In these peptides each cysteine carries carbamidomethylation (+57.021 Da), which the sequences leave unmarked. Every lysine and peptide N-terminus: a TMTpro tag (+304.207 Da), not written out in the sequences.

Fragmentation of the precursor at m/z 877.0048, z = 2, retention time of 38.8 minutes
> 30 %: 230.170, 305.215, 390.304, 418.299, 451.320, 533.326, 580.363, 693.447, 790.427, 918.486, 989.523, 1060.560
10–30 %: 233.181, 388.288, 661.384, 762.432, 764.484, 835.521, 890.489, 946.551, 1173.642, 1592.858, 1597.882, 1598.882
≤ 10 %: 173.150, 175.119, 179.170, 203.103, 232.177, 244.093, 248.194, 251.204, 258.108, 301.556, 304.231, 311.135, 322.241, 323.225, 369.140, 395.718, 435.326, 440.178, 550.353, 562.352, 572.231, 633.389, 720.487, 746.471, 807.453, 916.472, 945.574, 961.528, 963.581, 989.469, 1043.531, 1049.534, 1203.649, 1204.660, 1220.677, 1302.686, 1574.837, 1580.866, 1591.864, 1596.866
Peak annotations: 451.320 (y1) | 580.363 (y2) | 693.447 (y3) | 764.484 (y4) | 835.521 (y5) | 963.581 (y6) | 1220.677 (y8) | 418.299 (b1) | 533.326 (b2) | 661.384 (b3) | 790.427 (b4) | 918.486 (b5) | 989.523 (b6) | 1060.560 (b7) | 1173.642 (b8) | 1302.686 (b9) | 562.352 (y2-H2O) | 746.471 (y4-H2O) | 945.574 (y6-H2O) | 946.551 (y6-NH3) | 1203.649 (y8-NH3) | 1043.531 (b7-NH3) | 390.304 (a1) | 633.389 (a3) | 762.432 (a4) | 890.489 (a5) | 961.528 (a6) | 244.093 (internal DQ) | 258.108 (internal QE) | 305.215 (tag ion) | 1204.660 (y8-NH3 M+1)
Best match: LDQEQAALEK (near certain)
Modified residues: only the fixed ones
Chemical formula: C64[13C]14H131N15[15N]4O25
Monoisotopic mass: 1751.9915 Da
Precursor error: +2.0 ppm
Source protein: Coiled-coil domain-containing protein 93 (Ccdc93, Q5BJT7)
Location: 364-373
Protein's organism: Rattus norvegicus

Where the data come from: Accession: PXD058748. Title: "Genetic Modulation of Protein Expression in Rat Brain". organism=Rattus norvegicus. Conditions of this sample: material: whole brain. Peptides were produced with trypsin as the protease. Instrument: Orbitrap Fusion (fragmentation by HCD).